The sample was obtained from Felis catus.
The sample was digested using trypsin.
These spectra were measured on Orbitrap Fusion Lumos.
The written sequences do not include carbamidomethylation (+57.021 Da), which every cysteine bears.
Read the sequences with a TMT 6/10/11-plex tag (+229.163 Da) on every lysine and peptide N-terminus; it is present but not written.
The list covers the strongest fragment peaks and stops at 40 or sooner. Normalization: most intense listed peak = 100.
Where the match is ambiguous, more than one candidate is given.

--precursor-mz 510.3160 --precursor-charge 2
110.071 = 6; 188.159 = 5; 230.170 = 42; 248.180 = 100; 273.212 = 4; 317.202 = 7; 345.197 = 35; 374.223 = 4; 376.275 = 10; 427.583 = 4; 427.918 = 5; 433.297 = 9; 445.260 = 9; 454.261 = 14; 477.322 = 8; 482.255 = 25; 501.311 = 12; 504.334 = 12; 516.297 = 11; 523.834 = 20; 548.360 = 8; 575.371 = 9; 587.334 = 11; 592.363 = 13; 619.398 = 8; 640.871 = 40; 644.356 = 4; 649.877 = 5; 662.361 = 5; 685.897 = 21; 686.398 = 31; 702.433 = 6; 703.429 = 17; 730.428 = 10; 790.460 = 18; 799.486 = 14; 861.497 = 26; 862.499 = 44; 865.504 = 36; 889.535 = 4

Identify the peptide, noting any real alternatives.
1. SGAAAGK - confident

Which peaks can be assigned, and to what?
{"cleaved tag": 230.170, "y6-NH3": 686.398, "y6": 703.429, "y3": 504.334, "parent-H2O^2": 501.311, "b4": 516.297, "b5": 587.334, "y1": 376.275, "b3": 445.260, "y4": 575.371, "y2": 433.297, "b1": 317.202, "b2": 374.223, "b6": 644.356}

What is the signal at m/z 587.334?
The ion b5 accounts for m/z 587.334: the first 5 residues (SGAAA), charge 1+.